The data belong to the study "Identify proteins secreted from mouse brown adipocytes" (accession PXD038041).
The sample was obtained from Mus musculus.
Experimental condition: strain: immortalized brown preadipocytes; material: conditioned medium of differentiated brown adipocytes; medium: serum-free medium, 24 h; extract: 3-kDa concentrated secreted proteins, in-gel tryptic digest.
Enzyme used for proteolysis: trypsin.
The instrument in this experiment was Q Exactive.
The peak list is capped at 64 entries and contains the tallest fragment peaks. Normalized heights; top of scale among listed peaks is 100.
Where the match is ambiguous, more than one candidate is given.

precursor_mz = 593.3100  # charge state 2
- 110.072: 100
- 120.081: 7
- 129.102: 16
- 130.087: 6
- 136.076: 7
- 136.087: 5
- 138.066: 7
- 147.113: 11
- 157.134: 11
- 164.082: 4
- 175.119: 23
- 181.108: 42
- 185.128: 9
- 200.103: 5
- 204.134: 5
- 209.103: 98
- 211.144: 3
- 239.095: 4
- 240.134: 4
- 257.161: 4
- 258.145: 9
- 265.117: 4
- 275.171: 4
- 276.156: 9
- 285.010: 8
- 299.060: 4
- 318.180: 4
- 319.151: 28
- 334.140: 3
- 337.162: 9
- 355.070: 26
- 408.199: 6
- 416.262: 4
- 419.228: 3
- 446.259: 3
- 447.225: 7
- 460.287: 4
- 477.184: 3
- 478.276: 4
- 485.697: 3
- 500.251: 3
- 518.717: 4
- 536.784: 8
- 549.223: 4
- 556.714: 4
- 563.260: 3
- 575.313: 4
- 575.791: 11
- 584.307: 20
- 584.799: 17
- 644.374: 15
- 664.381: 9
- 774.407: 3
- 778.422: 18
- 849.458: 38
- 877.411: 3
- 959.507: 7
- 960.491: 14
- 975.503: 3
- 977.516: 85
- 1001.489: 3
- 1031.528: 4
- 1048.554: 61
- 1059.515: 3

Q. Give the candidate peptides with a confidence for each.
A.
#1 HAQANGFSVVR - almost certain

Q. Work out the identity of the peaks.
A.
110.07 → imm H
120.08 → imm F
175.12 → y1
181.11 → a2
200.10 → int. AQ
209.10 → b2
257.16 → y2-NH3
319.15 → b3-H2O
337.16 → b3
408.20 → b4
460.29 → y4
584.31 → precursor-H2O²⁺
584.80 → precursor-NH3²⁺
664.38 → y6
778.42 → y7
849.46 → y8
959.51 → y9-H2O
960.49 → y9-NH3
977.52 → y9
1031.53 → y10-NH3
1048.55 → y10

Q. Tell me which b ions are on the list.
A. b2, b3 and b4.